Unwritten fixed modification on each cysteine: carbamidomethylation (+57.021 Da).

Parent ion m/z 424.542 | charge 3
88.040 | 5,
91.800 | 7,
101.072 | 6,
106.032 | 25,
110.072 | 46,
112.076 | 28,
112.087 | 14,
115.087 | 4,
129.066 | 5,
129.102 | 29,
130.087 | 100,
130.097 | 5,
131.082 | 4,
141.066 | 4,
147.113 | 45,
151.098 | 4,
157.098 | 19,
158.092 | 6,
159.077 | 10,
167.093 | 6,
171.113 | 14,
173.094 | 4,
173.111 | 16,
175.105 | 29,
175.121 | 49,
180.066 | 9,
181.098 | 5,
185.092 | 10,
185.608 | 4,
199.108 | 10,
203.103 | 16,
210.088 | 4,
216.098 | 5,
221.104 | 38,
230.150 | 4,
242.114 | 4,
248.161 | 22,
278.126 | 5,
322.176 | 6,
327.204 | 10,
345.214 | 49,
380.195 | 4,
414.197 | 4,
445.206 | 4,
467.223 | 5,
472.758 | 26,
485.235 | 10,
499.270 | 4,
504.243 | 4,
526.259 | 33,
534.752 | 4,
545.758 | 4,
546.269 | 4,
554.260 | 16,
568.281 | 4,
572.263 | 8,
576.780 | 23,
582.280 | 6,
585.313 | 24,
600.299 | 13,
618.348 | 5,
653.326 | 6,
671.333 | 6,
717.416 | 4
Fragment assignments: y1 147.113; y2 248.161; y3 345.214; y3^2+ 173.111; y6 618.348; y7 717.416; y11^2+ 572.263; y1-H2O 129.102; y1-NH3 130.087; y2-H2O 230.150; y3-H2O 327.204
Possible identities: {"KAGS[Phospho]MVSSVPTK": "85%", "KAGSMVS[Phospho]SVPTK": "10%"}
Too few site-determining ions to place the modification firmly.
Cleavages seen: 6 of 11
Precursor neutral mass: 1270.604 Da

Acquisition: Origin (species): Homo sapiens. Instrument | Q Exactive.